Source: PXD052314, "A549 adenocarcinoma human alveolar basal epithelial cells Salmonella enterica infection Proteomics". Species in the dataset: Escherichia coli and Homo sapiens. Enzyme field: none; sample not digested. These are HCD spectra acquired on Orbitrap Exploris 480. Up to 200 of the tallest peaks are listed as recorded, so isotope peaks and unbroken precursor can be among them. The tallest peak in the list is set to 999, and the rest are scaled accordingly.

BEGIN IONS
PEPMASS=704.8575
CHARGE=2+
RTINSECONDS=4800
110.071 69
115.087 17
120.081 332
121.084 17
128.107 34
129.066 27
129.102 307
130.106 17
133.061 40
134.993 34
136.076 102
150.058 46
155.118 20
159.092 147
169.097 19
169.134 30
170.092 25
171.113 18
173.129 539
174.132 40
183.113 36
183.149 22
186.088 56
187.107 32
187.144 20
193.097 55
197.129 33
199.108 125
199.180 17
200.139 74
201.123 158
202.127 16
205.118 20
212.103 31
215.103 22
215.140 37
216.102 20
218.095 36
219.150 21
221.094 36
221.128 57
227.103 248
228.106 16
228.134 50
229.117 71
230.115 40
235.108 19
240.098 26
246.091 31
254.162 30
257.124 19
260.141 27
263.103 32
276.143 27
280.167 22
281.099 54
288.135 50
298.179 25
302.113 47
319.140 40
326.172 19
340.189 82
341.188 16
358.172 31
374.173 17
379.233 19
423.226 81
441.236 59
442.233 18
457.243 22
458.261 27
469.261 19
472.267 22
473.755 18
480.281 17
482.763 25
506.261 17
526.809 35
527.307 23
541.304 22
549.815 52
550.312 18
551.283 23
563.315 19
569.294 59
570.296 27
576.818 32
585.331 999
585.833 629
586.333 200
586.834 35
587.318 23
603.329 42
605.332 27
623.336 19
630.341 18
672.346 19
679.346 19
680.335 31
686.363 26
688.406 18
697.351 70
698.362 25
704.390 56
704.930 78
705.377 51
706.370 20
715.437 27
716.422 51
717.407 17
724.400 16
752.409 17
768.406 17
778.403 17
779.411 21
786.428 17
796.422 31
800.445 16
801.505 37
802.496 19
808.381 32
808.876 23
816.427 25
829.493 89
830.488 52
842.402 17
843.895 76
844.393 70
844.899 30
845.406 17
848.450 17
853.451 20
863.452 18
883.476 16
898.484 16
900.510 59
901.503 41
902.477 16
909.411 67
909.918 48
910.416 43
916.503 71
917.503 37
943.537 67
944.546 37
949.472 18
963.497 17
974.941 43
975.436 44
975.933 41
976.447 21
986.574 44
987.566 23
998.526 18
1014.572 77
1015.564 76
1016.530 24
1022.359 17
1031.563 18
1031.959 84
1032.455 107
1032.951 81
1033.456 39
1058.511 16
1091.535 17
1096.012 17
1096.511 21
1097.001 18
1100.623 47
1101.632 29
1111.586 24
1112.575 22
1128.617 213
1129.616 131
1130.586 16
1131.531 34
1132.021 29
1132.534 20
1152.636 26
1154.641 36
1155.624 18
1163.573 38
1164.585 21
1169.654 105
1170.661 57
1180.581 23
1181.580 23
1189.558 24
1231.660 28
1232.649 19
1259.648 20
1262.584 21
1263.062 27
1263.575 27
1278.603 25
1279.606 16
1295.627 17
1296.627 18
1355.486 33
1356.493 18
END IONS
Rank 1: IDAFRLINANMM
Probability correct: 0.99
Also possible: n/a
Modifications: none
Precursor mass error: +0.1 ppm
Matched intensity: 17%
Bond coverage: 8 of 11
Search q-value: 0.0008
From protein: 26S proteasome non-ATPase regulatory subunit 14 (PSMD14, O00487)
Location: 157-168
Order not fixed by the main ion series: A3-R5
Ion assignments:
150.058: y1
281.099: y2
1295.627: y11
229.117: b2
603.329: b5
829.493: b7
943.537: b8
472.267: b8(2+)
1014.572: b9
1128.617: b10
1259.648: b11
1163.573: y10-NH3
1278.603: y11-NH3
1111.586: b10-NH3
201.123: a2
986.574: a9
1100.623: a10
1231.660: a11
120.081: Imm-F
121.084: Imm-F M+1
202.127: a2 M+1
944.546: b8 M+1
1101.632: a10 M+1
1129.616: b10 M+1
1164.585: y10-NH3 M+1
1279.606: y11-NH3 M+1
1296.627: y11 M+1